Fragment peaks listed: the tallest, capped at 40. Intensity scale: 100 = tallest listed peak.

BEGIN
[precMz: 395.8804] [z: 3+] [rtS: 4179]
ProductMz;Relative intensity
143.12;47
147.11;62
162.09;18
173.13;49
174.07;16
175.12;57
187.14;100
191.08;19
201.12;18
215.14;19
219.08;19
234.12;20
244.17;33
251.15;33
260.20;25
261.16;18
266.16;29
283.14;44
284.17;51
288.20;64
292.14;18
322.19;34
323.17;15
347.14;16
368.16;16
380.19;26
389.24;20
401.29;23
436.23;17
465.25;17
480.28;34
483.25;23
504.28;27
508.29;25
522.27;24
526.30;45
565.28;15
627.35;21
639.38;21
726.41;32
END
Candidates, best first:
#1 M(+15.99)AAGISLELHK | 99%
Calculated monoisotopic mass: 1184.6223 Da
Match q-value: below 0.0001
Residues whose order the peaks leave open: M1-A2, A3-G4, E8-L9
Ions assigned: {"y1+": 147.11, "y2+": 284.17, "y4+": 526.30, "y5+": 639.38, "y6+": 726.41, "b2+": 219.08, "b4+": 347.14, "y2-H2O+": 266.16, "y4-H2O+": 508.29, "b4-CH4SO+": 283.14, "b6-CH4SO+": 483.25, "a2+": 191.08, "internal-ELH": 380.19}

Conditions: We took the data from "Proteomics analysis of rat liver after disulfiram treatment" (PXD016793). Source organism: Rattus norvegicus. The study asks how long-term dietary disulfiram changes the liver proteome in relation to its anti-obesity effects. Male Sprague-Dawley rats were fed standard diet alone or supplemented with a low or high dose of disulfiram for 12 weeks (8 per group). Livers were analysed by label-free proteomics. The peptides result from digestion with trypsin. The peptide ions were fragmented by HCD; the mass spectrometer was Q Exactive.